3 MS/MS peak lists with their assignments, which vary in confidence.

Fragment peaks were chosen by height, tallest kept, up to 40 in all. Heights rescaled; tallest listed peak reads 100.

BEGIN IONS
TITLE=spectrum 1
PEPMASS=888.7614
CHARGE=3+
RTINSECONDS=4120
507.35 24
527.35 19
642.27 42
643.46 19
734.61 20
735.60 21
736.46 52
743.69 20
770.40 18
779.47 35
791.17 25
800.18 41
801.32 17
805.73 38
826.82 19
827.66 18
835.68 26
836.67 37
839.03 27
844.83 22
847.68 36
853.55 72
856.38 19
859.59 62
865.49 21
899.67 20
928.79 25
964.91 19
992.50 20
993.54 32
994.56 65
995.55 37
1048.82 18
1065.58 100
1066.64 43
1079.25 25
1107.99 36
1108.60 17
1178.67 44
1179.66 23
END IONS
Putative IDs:
  RLQEDKEQ(+0.98)MAQQLAEETQGFQR - 0.35
  RLQEDKEQMAQ(+0.98)QLAEETQGFQR - 0.30
  RLQEDKEQMAQQ(+0.98)LAEETQGFQR - 0.25
Too few site-determining ions to place the modification firmly.
Ion assignments for the first candidate:
507.35 y4
527.35 b4
642.27 b5
643.46 b5 iso1
736.46 y6
770.40 b6
865.49 y7
899.67 b7
964.91 b16++
994.56 y8
995.55 y8 iso1
1065.58 y9
1066.64 y9 iso1
1107.99 b19++
1178.67 y10
1179.66 y10 iso1

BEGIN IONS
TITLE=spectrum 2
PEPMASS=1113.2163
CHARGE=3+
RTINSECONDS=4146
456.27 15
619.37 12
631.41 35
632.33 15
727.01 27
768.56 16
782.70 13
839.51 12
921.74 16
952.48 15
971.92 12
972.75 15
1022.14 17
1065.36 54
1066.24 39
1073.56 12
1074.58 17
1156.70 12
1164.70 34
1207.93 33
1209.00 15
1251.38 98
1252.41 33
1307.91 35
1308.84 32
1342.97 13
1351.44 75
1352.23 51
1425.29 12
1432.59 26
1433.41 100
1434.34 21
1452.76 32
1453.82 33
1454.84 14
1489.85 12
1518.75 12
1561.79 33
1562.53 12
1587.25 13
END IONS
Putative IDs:
  QSSGLYSLSSVVSVTSSSQPVTCN[+0.9840]VAHPATNTK - 0.40
  QSSGLYSLSSVVSVTSSSQ[+0.9840]PVTCNVAHPATNTK - 0.35
Too few site-determining ions to place the modification firmly.
Ion assignments for the first candidate:
456.27 b5-NH3
619.37 b6-NH3
631.41 y6
632.33 y6 iso1
768.56 y7
839.51 y8
972.75 y19++
1022.14 y20++
1065.36 y21++
1156.70 y11
1164.70 y23++
1207.93 y24++
1251.38 y25++
1307.91 y26++
1342.97 y27-H2O++
1351.44 y27++
1433.41 y28++
1453.82 y14
1454.84 y14 iso1
1489.85 y29++
1518.75 y30++
1561.79 y31++
1587.25 b32-H2O++

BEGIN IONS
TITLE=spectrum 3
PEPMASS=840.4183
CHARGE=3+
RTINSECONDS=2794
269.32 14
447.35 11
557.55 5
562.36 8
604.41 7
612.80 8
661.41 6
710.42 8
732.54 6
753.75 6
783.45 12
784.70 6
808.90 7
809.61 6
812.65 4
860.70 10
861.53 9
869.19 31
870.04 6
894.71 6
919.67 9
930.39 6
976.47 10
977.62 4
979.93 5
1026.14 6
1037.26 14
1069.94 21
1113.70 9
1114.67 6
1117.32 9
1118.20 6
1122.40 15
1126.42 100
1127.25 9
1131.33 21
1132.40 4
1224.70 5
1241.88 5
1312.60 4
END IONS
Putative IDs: no peptide assigned

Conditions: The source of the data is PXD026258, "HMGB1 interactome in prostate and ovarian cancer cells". Species of origin: Homo sapiens. Sample details: material: cancer cells. Enzymatic digestion was performed using trypsin. MS instrument: LTQ Orbitrap Velos | fragmentation: CID. Expect fragment mass errors of up to 0.5 m/z.